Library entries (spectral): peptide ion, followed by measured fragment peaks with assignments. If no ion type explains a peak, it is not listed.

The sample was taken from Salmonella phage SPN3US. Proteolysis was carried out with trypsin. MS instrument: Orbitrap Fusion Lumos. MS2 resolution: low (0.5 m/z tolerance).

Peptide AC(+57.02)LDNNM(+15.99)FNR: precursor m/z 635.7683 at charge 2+
158.10;12 <y(1)-NH3>
175.22;52 <y(1)>
204.24;37 <a(2)>
232.12;100 <b(2)>
272.22;15 <y(2)-NH3>
289.20;20 <y(2)>
436.34;25 <y(3)>
460.30;12 <b(4)>
565.29;16 <y(4)-H2O>
583.31;15 <y(4)>
600.40;11 <y(9)^2>
627.12;46 <precursor-H2O^2>
697.26;14 <y(5)>
794.41;17 <y(6)-NH3>
795.49;10 <y(6)-NH3 13C>
811.47;21 <y(6)>
812.47;12 <y(6) 13C>
926.44;55 <y(7)>
1039.44;46 <y(8)>
Conf.: 0.99

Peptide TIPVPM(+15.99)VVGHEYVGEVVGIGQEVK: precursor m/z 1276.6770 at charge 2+
110.14;13 <imm H>
129.23;16 <y(1)-H2O>
147.21;12 <y(1)>
187.16;58 <a(2)>
197.14;69 <b(2)-H2O>
215.19;44 <b(2)>
312.19;33 <b(3)>
357.22;20 <y(3)-H2O>
375.32;21 <y(3)>
383.31;19 <a(4)>
411.18;22 <b(4)>
503.41;12 <y(4)>
560.30;97 <y(5)>
561.37;12 <y(5) 13C>
673.34;23 <y(6)>
730.52;84 <y(7)>
829.58;46 <y(8)>
928.56;19 <y(9)>
1071.60;100 <y(20)^2>
1114.57;24 <y(11)>
1169.75;63 <y(22)^2>
1376.78;18 <y(13)>
Conf.: 0.99

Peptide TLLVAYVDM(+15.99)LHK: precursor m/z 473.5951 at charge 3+
110.20;7 <imm H>
129.19;8 <y(1)-H2O>
136.15;19 <imm Y>
147.17;11 <y(1)>
187.21;100 <a(2)>
199.22;10 <y(3)^2>
215.25;28 <b(2)>
266.26;6 <y(2)-H2O>
284.24;20 <y(2)>
328.29;8 <b(3)>
429.35;8 <b(8)-H2O^2>
461.45;10 <y(7)^2>
496.99;16 <y(8)^2>
544.35;6 <y(4)>
546.44;7 <y(9)^2>
659.35;12 <y(5)>
660.31;6 <y(5) 13C>
758.42;13 <y(6)>
857.53;6 <b(8)-H2O>
921.53;10 <y(7)>
922.47;7 <y(7) 13C>
992.49;15 <y(8)>
Conf.: 0.99

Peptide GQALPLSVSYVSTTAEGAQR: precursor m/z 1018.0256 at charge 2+
169.16;8 <b(2)-NH3>
175.24;18 <y(1)>
186.14;41 <b(2)>
240.18;7 <b(3)-NH3>
257.14;100 <b(3)>
342.20;10 <a(4)>
353.27;7 <b(4)-NH3>
370.29;12 <b(4)>
431.37;22 <y(4)>
467.33;6 <b(5)>
560.36;9 <y(5)>
563.37;5 <b(6)-NH3>
631.38;7 <y(6)>
732.36;7 <y(7)>
833.48;16 <y(8)>
920.52;34 <y(9)>
921.55;5 <y(9) 13C>
925.61;4 <y(18)^2>
1182.55;11 <y(11)>
1269.65;21 <y(12)>
1270.72;5 <y(12) 13C>
1368.72;8 <y(13)>
1455.67;5 <y(14)>
1665.78;13 <y(16)>
1666.85;5 <y(16) 13C>
Conf.: 0.99

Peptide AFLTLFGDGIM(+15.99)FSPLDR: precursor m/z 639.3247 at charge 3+
120.18;81 <imm F>
175.16;37 <y(1)>
191.22;55 <a(2)>
219.21;63 <b(2)>
332.25;19 <b(3)>
415.24;36 <b(4)-H2O>
433.26;29 <b(4) or b(8)^2>
441.28;17 <y(7)^2>
462.22;16 <b(9)^2>
500.33;90 <y(4)>
526.28;48 <y(9)^2>
528.32;21 <b(5)-H2O>
587.35;68 <y(5)>
734.35;100 <y(6)>
849.42;15 <y(15)^2>
881.37;59 <y(7)>
Conf.: 0.99

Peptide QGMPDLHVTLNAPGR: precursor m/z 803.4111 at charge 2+
110.19;22 <imm H>
158.17;16 <a(2) or y(1)-NH3>
175.16;86 <y(1)>
186.12;31 <b(2)>
299.20;17 <b(3)-H2O>
312.21;43 <y(3)-NH3>
317.19;37 <b(3)>
329.26;40 <y(3)>
396.29;14 <b(4)-H2O>
400.29;25 <y(4)>
482.85;30 <y(9)^2>
511.28;19 <b(5)-H2O>
512.28;21 <b(5)-NH3>
514.29;31 <y(5)>
539.38;21 <y(10)^2>
627.38;22 <y(6)>
645.46;58 <y(12)^2>
711.11;17 <y(13)^2>
728.49;100 <y(7)>
762.43;35 <b(7)-NH3>
794.41;76 <precursor-H2O^2>
827.46;85 <y(8)>
828.42;14 <y(8) 13C>
964.51;61 <y(9)>
965.48;16 <y(9) 13C>
1077.60;26 <y(10)>
1289.66;32 <y(12)>
Conf.: 0.99